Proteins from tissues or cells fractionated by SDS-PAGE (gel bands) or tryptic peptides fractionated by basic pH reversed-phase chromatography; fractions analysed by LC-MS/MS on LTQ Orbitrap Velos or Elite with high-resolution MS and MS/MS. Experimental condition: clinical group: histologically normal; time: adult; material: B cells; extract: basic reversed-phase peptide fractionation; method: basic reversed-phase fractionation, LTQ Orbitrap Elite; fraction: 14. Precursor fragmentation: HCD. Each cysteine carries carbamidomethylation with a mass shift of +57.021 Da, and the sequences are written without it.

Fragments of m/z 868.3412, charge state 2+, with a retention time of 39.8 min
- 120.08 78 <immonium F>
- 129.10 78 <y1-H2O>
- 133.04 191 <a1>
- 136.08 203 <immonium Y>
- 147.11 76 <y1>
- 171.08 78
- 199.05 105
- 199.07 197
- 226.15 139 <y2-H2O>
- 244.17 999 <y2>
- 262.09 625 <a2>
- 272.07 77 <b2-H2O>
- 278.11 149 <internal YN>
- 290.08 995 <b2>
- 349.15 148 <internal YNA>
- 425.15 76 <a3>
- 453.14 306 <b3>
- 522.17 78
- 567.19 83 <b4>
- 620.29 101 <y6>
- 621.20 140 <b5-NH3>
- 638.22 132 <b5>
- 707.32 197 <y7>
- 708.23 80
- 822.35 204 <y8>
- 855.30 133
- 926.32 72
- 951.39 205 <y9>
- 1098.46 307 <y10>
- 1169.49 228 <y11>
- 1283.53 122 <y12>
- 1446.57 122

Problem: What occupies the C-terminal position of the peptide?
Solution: That is lysine (K).

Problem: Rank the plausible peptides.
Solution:
#1 CEYNAFEDSSSSDPK 99%

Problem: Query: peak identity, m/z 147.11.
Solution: m/z 147.11 is identified as y1, representing the last residue (K), charge 1+.

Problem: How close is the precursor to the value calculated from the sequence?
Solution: Error in ppm: 0.0 (calculated m/z 868.3412).